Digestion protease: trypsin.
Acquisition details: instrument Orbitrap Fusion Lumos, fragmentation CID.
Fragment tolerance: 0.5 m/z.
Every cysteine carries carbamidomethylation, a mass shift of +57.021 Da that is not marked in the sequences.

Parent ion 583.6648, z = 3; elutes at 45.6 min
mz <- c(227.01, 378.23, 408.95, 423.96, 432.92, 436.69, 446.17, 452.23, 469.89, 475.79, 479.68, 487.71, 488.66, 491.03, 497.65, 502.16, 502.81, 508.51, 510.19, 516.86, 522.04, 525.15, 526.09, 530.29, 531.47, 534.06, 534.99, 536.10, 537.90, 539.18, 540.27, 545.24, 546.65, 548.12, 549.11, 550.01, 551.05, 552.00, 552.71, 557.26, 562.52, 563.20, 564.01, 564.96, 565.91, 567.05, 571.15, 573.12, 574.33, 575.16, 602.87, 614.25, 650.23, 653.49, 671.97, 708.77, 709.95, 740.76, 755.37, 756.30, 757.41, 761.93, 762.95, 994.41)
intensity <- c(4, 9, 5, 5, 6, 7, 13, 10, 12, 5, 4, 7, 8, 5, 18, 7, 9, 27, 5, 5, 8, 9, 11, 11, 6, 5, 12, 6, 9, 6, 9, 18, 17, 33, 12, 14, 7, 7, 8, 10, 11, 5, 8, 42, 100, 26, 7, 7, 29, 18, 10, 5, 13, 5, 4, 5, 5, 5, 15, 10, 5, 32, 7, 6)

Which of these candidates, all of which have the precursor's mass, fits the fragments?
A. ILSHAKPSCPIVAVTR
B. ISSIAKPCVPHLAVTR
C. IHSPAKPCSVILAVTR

A

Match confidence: confident
Ions assigned: [(446.17, "y4"), (545.24, "y5"), (755.37, "y7"), (378.23, "y7++"), (614.25, "y11++"), (761.93, "y14++"), (508.51, "y14+++"), (227.01, "b2"), (522.04, "b5"), (650.23, "b6"), (994.41, "b9"), (497.65, "b9++"), (546.65, "b10++"), (602.87, "b11++"), (488.66, "b9-H2O++")]